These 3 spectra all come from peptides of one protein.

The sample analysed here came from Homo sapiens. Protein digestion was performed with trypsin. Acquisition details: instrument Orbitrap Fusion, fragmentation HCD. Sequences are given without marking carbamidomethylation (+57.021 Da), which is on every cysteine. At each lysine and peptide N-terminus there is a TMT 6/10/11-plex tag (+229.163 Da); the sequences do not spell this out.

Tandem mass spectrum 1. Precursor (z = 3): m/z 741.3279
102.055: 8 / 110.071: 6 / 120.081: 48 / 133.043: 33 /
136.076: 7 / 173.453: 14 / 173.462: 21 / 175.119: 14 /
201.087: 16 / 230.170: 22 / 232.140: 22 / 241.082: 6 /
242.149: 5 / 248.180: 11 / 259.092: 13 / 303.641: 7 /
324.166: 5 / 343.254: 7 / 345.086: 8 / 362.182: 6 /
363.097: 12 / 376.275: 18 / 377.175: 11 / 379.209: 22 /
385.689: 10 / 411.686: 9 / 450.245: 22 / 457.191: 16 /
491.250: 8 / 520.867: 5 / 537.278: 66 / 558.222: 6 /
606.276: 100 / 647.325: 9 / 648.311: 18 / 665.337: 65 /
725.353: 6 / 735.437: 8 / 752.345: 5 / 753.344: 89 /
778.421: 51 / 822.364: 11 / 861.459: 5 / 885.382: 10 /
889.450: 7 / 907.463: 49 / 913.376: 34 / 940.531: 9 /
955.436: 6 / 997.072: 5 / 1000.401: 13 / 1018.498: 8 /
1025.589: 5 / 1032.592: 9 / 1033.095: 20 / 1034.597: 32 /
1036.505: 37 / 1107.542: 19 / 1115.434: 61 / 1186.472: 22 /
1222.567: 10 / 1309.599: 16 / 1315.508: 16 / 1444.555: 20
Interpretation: TCDFCSDAEELQSAFGR (confidence 99%)
Fragment annotation: 175.119 (y(1)+ +R) | 232.140 (y(2)+ +G) | 379.209 (y(3)+ +F) | 450.245 (y(4)+ +A) | 537.278 (y(5)+ +S) | 665.337 (y(6)+ +Q) | 778.421 (y(7)+ +L) | 907.463 (y(8)+ +E) | 1036.505 (y(9)+ +E) | 1107.542 (y(10)+ +A) | 1222.567 (y(11)+ +D) | 1309.599 (y(12)+ +S) | 491.250 (b(2)+ +TC) | 606.276 (b(3)+ +D) | 753.344 (b(4)+ +F) | 913.376 (b(5)+ +C) | 1000.401 (b(6)+ +S) | 1115.434 (b(7)+ +D) | 1186.472 (b(8)+ +A) | 1315.508 (b(9)+ +E) | 1444.555 (b(10)+ +E) | 362.182 (y(3)-NH3+) | 647.325 (y(6)-H2O+) | 648.311 (y(6)-NH3+) | 324.166 (y(6)-H2O++) | 889.450 (y(8)-H2O+) | 1018.498 (y(9)-H2O+) | 725.353 (a(4)+) | 885.382 (a(5)+) | 201.087 (int AE) | 241.082 (int EE-H2O) | 242.149 (int LQ) | 259.092 (int EE) | 345.086 (int CSD-H2O) | 363.097 (int CSD) | 102.055 (imm. E) | 120.081 (imm. F) | 133.043 (imm. C(cam)) | 230.170 (whole tag)

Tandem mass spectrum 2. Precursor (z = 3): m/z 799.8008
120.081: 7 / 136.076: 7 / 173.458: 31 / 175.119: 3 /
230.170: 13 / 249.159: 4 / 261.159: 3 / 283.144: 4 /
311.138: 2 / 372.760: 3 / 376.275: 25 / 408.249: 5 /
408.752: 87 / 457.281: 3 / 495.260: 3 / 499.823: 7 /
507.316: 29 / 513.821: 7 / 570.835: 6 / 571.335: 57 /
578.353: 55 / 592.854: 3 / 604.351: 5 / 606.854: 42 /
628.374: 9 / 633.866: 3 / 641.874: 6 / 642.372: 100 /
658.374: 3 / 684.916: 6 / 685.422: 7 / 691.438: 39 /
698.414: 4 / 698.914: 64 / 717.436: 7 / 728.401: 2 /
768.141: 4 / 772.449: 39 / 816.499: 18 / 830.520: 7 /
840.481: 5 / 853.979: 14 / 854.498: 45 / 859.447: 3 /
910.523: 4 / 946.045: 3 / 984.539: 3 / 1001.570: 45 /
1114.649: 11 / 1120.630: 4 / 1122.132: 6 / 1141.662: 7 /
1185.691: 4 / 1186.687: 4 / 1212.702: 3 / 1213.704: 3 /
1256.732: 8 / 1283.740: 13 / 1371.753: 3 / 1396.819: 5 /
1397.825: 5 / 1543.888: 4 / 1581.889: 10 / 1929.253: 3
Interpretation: KNDPLDAAIFYLAMK (confidence 99%)
Fragment annotation: 376.275 (y(1)+ +K) | 507.316 (y(2)+ +M) | 578.353 (y(3)+ +A) | 691.438 (y(4)+ +L) | 854.498 (y(5)+ +Y) | 1001.570 (y(6)+ +F) | 1114.649 (y(7)+ +I) | 1185.691 (y(8)+ +A) | 1256.732 (y(9)+ +A) | 1371.753 (y(10)+ +D) | 1581.889 (y(12)+ +PL) | 816.499 (b(3)+ +KND) | 408.752 (b(3)++) | 457.281 (b(4)++ +P) | 513.821 (b(5)++ +L) | 1141.662 (b(6)+ +D) | 571.335 (b(6)++) | 1212.702 (b(7)+ +A) | 606.854 (b(7)++) | 1283.740 (b(8)+ +A) | 642.372 (b(8)++) | 1396.819 (b(9)+ +I) | 698.914 (b(9)++) | 1543.888 (b(10)+ +F) | 772.449 (b(10)++) | 853.979 (b(11)++ +Y) | 910.523 (b(12)++ +L) | 946.045 (b(13)++ +A) | 984.539 (y(6)-NH3+) | 261.159 (int IF) | 283.144 (int FY-CO) | 311.138 (int FY) | 495.260 (int AIFY) | 120.081 (imm. F) | 136.076 (imm. Y) | 230.170 (whole tag) | 1186.687 (y(8)+ isotope) | 1213.704 (b(7)+ isotope) | 1397.825 (b(9)+ isotope)

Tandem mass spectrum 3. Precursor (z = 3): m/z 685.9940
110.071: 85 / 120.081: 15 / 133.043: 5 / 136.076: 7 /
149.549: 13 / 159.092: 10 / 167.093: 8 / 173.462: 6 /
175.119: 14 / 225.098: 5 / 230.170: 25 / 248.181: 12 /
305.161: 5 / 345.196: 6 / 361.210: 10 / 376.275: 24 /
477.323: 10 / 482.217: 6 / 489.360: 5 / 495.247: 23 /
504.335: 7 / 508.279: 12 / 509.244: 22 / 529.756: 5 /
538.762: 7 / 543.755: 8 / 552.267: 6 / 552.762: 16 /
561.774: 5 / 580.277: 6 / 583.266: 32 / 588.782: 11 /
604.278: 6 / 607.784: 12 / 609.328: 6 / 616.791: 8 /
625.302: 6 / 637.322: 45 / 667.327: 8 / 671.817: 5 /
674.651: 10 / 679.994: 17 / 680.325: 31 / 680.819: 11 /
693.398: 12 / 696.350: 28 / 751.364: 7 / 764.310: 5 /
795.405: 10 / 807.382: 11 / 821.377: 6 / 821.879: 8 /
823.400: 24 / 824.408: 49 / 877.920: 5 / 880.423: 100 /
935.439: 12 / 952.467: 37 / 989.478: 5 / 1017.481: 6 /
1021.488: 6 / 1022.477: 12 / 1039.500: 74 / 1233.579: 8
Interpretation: MFEWGHSQQITCFR (confidence 99%)
Fragment annotation: 175.119 (y(1)+ +R) | 482.217 (y(3)+ +CF) | 583.266 (y(4)+ +T) | 696.350 (y(5)+ +I) | 824.408 (y(6)+ +Q) | 952.467 (y(7)+ +Q) | 1039.500 (y(8)+ +S) | 588.782 (y(9)++ +H) | 1233.579 (y(10)+ +G) | 361.210 (b(1)+ +M) | 508.279 (b(2)+ +F) | 637.322 (b(3)+ +E) | 823.400 (b(4)+ +W) | 880.423 (b(5)+ +G) | 1017.481 (b(6)+ +H) | 509.244 (b(6)++) | 552.762 (b(7)++ +S) | 616.791 (b(8)++ +Q) | 680.819 (b(9)++ +Q) | 305.161 (y(2)-NH3+) | 807.382 (y(6)-NH3+) | 935.439 (y(7)-NH3+) | 1021.488 (y(8)-H2O+) | 1022.477 (y(8)-NH3+) | 543.755 (b(7)-H2O++) | 607.784 (b(8)-H2O++) | 671.817 (b(9)-H2O++) | 609.328 (a(3)+) | 795.405 (a(4)+) | 679.994 (p-H2O+++) | 680.325 (p-NH3+++) | 225.098 (int HS) | 110.071 (imm. H) | 120.081 (imm. F) | 133.043 (imm. C(cam)) | 159.092 (imm. W) | 230.170 (whole tag)

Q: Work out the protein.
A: DmX-like protein 1 (DMXL1, Q9Y485).